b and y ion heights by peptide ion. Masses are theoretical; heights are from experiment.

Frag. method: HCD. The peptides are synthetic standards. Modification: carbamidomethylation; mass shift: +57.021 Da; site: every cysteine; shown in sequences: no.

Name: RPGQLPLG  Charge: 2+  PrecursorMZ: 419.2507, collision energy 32
<pre>
189.123 (30) y2+
220.124 (40) b4++
254.161 (60) b2+
276.666 (60) b5++
286.176 (160) y3+
325.193 (100) b6++
439.241 (380) b4+
552.325 (999) b5+
</pre>

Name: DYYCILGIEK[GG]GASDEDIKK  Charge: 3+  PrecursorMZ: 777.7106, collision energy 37
<pre>
147.113 (310) y1+
275.208 (500) y2+
279.098 (729) b2+
388.292 (290) y3+
442.161 (260) b3+
503.319 (160) y4+
602.192 (90) b4+
602.812 (140) y10++
632.361 (300) y5+
667.333 (50) y11++
723.875 (60) y12++
747.388 (150) y6+
752.386 (120) y13++
808.928 (90) y14++
834.420 (350) y7+
905.457 (210) y8+
945.485 (60) y16++
962.479 (999) y9+
1204.617 (280) y10+
1333.659 (280) y11+
1446.743 (50) y12+
1503.765 (210) y13+
1616.849 (90) y14+
</pre>

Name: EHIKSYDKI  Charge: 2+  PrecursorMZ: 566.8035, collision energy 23
<pre>
260.197 (170) y2+
267.109 (270) b2+
380.193 (200) b3+
501.256 (999) b8++
502.282 (240) y8++
625.319 (140) y5+
753.414 (240) y6+
866.498 (300) y7+
873.410 (190) b7+
</pre>

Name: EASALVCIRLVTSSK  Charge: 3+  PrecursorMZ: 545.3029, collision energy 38
<pre>
147.113 (380) y1+
201.087 (150) b2+
234.145 (380) y2+
288.119 (40) b3+
321.177 (250) y3+
395.743 (30) y7++
422.225 (240) y4+
452.285 (50) y8++
521.293 (50) y5+
532.300 (539) y9++
581.834 (999) y10++
634.377 (50) y6+
638.376 (589) y11++
673.895 (190) y12++
717.411 (180) y13++
752.929 (20) y14++
790.478 (90) y7+
903.562 (120) y8+
1063.593 (380) y9+
1162.661 (180) y10+
1275.745 (20) y11+
</pre>

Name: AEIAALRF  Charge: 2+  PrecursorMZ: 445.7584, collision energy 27
<pre>
166.086 (20) y1+
201.087 (579) b2+
289.176 (10) y5++
314.171 (130) b3+
322.187 (50) y2+
345.719 (70) y6++
385.208 (30) b4+
435.271 (120) y3+
506.309 (460) y4+
577.346 (999) y5+
690.430 (789) y6+
725.430 (20) b7+
819.472 (30) y7+
</pre>

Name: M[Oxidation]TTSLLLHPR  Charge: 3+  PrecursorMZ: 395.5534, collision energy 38
<pre>
175.119 (380) y1+
205.119 (160) y3++
249.090 (70) b2+
261.661 (70) y4++
272.172 (999) y2+
318.203 (70) y5++
374.745 (30) y6++
409.231 (539) y3+
418.261 (20) y7++
522.315 (649) y4+
635.399 (480) y5+
748.483 (110) y6+
835.515 (90) y7+
</pre>

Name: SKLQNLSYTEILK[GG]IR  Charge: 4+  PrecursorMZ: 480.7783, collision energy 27
<pre>
175.119 (220) y1+
216.134 (120) b2+
286.164 (130) b5++
288.203 (430) y2+
322.216 (90) y4++
329.218 (130) b3+
342.706 (100) b6++
378.758 (60) y5++
383.892 (60) y8+++
457.277 (80) b4+
493.803 (170) y7++
530.341 (849) y3+
571.320 (559) b5+
575.335 (310) y8++
618.851 (150) y9++
643.425 (999) y4+
684.404 (120) b6+
756.509 (589) y5+
771.436 (110) b7+
885.552 (360) y6+
986.599 (360) y7+
1164.589 (100) b10+
</pre>